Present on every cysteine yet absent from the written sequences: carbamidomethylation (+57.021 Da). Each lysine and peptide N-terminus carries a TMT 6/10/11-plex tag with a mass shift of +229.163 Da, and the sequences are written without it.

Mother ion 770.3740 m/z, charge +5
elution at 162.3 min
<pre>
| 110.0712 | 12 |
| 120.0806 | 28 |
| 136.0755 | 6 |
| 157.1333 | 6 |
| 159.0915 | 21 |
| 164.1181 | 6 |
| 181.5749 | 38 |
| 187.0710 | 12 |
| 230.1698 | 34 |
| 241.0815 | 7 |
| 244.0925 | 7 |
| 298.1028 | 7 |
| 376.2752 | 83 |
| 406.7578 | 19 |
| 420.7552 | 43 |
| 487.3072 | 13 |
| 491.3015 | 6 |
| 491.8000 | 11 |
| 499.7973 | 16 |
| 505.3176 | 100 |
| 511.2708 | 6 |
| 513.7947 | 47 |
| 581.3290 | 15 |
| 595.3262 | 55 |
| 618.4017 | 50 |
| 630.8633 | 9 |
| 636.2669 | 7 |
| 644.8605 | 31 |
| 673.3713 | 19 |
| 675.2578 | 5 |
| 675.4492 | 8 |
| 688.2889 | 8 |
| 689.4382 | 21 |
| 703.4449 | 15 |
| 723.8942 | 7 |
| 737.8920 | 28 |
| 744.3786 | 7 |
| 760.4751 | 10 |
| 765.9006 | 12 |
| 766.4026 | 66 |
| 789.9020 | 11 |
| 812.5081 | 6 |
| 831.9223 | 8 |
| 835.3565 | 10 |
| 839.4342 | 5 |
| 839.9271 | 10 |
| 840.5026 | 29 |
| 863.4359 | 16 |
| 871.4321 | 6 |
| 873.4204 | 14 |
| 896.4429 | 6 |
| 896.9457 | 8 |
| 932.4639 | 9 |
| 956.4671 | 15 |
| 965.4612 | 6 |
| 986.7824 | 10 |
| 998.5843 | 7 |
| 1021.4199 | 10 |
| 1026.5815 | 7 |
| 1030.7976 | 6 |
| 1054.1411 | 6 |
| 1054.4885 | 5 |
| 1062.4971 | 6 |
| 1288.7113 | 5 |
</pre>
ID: RAFVHWYVGEGMEEGEFSEAREDM(ox)AALEK
Confidence: 50%
Runners-up: RAFVHWYVGEGM(ox)EEGEFSEAREDMAALEK - 50%
The peaks do not settle the modification site.
Precursor neutral mass: 3846.834 Da
Marked peaks for the leading candidate: y1 (376.28); y2 (505.32); y3 (618.40); y4 (689.44); y5 (760.48); y13^2 (871.43); b4 (703.44); b5 (840.50); b5^2 (420.76); b6 (1026.58); b6^2 (513.79); b7^2 (595.33); b8 (1288.71); b8^2 (644.86); b9^2 (673.37); b10^2 (737.89); b11^2 (766.40); b11^3 (511.27); b12^2 (831.92); b13^2 (896.44); y2-H2O (487.31); y13-CH4SO^2 (839.43); a4 (675.45); a5 (812.51); a6 (998.58); int(GE) (187.07); int(GEG) (244.09); immonium H (110.07); immonium F (120.08); immonium Y (136.08); immonium W (159.09); whole tag (230.17); b13^2 isotope (896.95)

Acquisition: Source organism: Mus musculus. The sample: strain: C57BL/6J background; material: hippocampus; time: postnatal day 20; extract: total proteome (phospho-enrichment flow-through), high-pH reversed-phase fraction; tmt mix: 5 control and 5 Ndr1/2 double knockout hippocampi; fraction: high-pH fraction 4. Cleavage enzyme: trypsin. Instrument and fragmentation method: Orbitrap Eclipse, HCD.